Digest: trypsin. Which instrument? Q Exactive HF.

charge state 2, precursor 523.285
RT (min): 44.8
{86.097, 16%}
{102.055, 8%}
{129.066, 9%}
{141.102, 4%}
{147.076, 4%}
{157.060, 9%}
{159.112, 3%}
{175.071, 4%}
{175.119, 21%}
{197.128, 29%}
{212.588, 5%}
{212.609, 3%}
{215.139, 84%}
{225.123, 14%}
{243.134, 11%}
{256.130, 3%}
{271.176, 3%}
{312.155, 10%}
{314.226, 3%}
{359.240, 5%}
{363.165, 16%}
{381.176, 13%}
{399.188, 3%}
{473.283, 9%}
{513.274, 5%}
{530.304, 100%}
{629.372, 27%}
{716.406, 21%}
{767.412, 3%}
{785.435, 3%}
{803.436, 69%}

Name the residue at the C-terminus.
R = arginine.

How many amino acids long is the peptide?
A total of 10 residues.

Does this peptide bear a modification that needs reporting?
No modification to report.

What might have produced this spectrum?
ELSSVGNALR [confident]

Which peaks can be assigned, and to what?
  86.097 imm(L/I)
  102.055 a1
  147.076 int. SS-CO
  157.060 int. SS-H2O
  175.071 int. SS
  175.119 y1
  215.139 a2
  225.123 b2-H2O
  243.134 b2
  271.176 y2-NH3
  312.155 b3-H2O
  359.240 y3
  399.188 b4-H2O
  473.283 y4
  513.274 y5-NH3
  530.304 y5
  629.372 y6
  716.406 y7
  803.436 y8